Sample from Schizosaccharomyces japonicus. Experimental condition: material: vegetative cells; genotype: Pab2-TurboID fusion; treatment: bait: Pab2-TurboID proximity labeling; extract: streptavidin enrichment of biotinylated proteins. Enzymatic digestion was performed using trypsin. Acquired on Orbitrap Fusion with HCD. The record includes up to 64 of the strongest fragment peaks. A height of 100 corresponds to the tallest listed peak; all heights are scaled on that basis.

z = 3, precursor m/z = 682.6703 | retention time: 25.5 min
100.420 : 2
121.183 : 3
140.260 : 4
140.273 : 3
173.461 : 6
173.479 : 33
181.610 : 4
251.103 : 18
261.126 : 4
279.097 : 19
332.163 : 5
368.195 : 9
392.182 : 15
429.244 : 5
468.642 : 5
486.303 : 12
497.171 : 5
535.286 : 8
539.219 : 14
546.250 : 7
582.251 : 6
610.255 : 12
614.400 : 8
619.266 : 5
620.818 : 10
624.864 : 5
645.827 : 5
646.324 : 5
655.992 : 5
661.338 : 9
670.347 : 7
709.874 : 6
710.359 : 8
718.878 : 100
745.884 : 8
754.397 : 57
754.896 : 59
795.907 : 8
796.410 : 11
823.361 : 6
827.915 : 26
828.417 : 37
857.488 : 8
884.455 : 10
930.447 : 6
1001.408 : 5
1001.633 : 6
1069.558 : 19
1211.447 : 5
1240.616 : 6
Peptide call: DYLM(+15.99)APVGNPDGADKPNKK [99%]
Modifications: oxidation on M4; Molecular formula: C88H140N24O30S; Calculated mass: 2044.9888 Da; Backbone bonds with an ion: 10 of 18; Protein match: Fructose-bisphosphate aldolase (SJAG_03373, B6K424); Residues: 327-345; Organism: Schizosaccharomyces japonicus; Precursor neutral mass: 2044.989 Da
Peak labels: 251.103 is a2; 261.126 is internal-LM(+15.99); 279.097 is b2; 332.163 is internal-LM(+15.99)A; 368.195 is internal-PVGN; 392.182 is b3; 429.244 is y8²⁺; 486.303 is y4; 535.286 is y10²⁺; 539.219 is b4; 610.255 is b5; 614.400 is y5; 620.818 is y12²⁺; 661.338 is y13-H2O²⁺; 670.347 is y13²⁺; 709.874 is y14-H2O²⁺; 710.359 is y14-NH3²⁺; 718.878 is y14²⁺; 745.884 is y15-NH3²⁺; 754.397 is y15²⁺; 754.896 is y15²⁺ iso1; 827.915 is y16²⁺; 828.417 is y16²⁺ iso1; 857.488 is y8; 884.455 is y17²⁺; 1069.558 is y10; 1240.616 is y12